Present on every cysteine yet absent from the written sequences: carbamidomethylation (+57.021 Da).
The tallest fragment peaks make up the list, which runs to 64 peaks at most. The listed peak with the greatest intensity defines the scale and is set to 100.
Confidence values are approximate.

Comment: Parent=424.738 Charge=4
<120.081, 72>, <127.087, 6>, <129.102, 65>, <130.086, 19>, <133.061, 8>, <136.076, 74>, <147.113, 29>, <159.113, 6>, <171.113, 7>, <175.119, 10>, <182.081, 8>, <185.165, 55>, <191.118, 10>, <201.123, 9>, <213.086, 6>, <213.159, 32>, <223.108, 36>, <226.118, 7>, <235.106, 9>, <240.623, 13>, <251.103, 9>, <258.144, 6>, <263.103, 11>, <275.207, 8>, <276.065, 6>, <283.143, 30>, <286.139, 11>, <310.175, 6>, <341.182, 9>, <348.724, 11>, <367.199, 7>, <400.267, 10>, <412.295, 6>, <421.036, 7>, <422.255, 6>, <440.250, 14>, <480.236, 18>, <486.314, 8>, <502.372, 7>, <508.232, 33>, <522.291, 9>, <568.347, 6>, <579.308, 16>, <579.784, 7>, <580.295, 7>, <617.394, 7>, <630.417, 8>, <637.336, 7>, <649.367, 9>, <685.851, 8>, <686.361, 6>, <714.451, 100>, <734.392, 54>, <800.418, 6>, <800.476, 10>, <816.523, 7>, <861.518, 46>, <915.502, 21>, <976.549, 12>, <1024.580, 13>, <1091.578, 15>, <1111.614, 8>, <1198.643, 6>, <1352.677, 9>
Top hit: IVLGDSSYFPDKVKK 99%
Molecular formula: C79H126N18O23
Theoretical neutral mass: 1694.9243 Da
Bonds covered: 11 of 14
Protein's organism: Nematostella vectensis
Observed mass: 1694.923 Da
Order not shown by the fragments: I1-V2, G4-D5, K12-V13
Fragment annotation: 120.081 = immonium F | 129.102 = y(1)-18 | 130.086 = y(1)-17 | 136.076 = immonium Y | 147.113 = y(1) | 171.113 = internal LG | 185.165 = a(2) | 213.086 = internal PD | 213.159 = b(2) | 223.108 = internal SY-28 | 251.103 = internal SY | 275.207 = y(2) | 286.139 = internal LGD | 341.182 = internal PDK | 348.724 = y(6)-18^2+ | 422.255 = y(7)-18^2+ | 440.250 = internal PDKV | 502.372 = y(4) | 568.347 = internal PDKVK | 617.394 = y(5) | 685.851 = y(12)^2+ | 714.451 = y(6) | 861.518 = y(7) | 1024.580 = y(8) | 1111.614 = y(9) | 1198.643 = y(10) | 1352.677 = y(12)-18

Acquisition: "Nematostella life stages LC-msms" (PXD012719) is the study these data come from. Sample origin: Nematostella vectensis. The sample was digested using trypsin. Instrument: Q Exactive. Fragments with a clear isotope pattern were recalculated as singly charged ions.